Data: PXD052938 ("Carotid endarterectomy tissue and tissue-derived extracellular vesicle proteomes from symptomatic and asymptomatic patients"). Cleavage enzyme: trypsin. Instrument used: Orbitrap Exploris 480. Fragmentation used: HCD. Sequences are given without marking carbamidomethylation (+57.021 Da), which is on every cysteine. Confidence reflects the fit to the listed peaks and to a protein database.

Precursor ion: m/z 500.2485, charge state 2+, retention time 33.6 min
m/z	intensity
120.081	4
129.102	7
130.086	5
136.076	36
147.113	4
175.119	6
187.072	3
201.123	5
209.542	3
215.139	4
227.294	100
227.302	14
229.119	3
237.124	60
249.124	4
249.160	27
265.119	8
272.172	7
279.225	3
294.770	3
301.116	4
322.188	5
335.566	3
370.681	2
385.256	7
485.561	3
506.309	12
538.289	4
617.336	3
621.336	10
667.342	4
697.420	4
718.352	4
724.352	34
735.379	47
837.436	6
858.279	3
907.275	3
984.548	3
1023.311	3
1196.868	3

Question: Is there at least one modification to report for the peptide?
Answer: No.

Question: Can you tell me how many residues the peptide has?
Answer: Residue count: 8.

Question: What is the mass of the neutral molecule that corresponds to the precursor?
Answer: 998.482 Da, which is the difference m/z − 1.00728 multiplied by 2.

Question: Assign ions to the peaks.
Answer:
237.124 → a2
735.379 → y6
136.076 → Y immonium
506.309 → y4
621.336 → y5
265.119 → b2
175.119 → y1
322.188 → y2
301.116 → internal NDA
718.352 → y6-NH3
120.081 → F immonium
187.072 → internal DA

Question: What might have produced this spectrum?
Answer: TYNDALFR
Posterior probability: 99%
Next best: none found